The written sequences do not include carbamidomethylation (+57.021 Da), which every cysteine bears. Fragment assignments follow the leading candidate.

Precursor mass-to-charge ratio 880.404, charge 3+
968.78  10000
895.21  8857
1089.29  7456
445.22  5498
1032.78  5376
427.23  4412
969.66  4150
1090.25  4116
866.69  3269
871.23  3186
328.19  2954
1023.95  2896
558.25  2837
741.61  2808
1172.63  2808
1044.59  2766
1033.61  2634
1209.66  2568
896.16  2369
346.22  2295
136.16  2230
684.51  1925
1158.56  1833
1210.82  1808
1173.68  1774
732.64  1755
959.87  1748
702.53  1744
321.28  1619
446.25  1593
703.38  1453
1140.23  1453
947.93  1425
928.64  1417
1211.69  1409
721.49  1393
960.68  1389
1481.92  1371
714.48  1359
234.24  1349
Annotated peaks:
234.24: y2
321.28: y3
1044.59: y9
1172.63: y10
1481.92: y13
741.61: y13²⁺
866.69: b7
1158.56: b9
732.64: y13-H2O²⁺
136.16: Y immonium
1173.68: y10+i
Peptide: FEFDVNNYEPLVQTCM(+15.99)TTLSSK
Match probability: 0.90
Modifications: oxidation on M16
Formula: C115H175N27O40S2
Intensity explained: 20%
Bond coverage: 6 of 21
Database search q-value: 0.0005

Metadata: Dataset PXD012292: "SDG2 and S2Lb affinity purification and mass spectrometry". Material from Arabidopsis thaliana was analysed. enzyme=trypsin. The spectra were recorded on Orbitrap Fusion. Fragment m/z values are accurate only to about 0.5.